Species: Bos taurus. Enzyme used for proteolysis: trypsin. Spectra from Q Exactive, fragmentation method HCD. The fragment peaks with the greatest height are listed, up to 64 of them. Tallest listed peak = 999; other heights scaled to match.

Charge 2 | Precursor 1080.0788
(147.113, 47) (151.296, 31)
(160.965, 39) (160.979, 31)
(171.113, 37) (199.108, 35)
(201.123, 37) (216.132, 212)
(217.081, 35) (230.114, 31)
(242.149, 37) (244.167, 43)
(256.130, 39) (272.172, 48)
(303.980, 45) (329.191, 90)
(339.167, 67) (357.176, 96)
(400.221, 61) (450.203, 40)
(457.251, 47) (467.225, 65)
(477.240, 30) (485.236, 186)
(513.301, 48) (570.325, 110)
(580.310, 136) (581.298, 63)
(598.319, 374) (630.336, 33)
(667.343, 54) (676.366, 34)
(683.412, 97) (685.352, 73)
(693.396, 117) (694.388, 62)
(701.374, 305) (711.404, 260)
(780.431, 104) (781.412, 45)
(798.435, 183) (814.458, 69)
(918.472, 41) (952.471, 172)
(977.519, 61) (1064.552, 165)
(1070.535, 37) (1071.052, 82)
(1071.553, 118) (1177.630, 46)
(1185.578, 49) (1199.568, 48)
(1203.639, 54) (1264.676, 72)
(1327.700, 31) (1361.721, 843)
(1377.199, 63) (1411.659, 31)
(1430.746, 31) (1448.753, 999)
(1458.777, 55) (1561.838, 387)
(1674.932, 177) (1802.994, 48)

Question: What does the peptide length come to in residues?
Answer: It has 21 residues.

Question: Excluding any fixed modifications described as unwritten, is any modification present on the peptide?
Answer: No, nothing to report.

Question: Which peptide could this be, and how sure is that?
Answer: PTGTQLISPSLSYLPFGAGPR
Probability: 99%
Could also be: n/a

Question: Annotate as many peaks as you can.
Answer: a2 at 171.11; b2 at 199.11; int(IS) at 201.12; int(TQ) at 230.11; int(QL) at 242.15; b3 at 256.13; y2 at 272.17; y3 at 329.19; b4-H2O at 339.17; b4 at 357.18; int(GTQL) at 400.22; y5 at 457.25; b5-H2O at 467.23; b5 at 485.24; a6 at 570.33; b6-H2O at 580.31; b6-NH3 at 581.30; b6 at 598.32; a7 at 683.41; b7-H2O at 693.40; y7 at 701.37; b7 at 711.40; b8-H2O at 780.43; b8 at 798.44; y8 at 814.46; y9 at 977.52; y10 at 1064.55; parent-NH3^2 at 1071.55; y11 at 1177.63; y12 at 1264.68; b13-H2O at 1327.70; y13 at 1361.72; y14-H2O at 1430.75; y14 at 1448.75; b14 at 1458.78; y15 at 1561.84; y16 at 1674.93; y17 at 1802.99

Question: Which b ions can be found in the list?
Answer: b2, b3, b4, b5, b6, b7, b8 and b14.

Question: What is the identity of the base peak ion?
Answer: The peak at m/z 1448.753 is assigned to y14, which represents the last 14 residues (SPSLSYLPFGAGPR), charge 1+.

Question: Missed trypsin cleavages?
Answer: No.

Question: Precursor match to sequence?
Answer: Calculated m/z: 1080.0784; error: +0.4 ppm.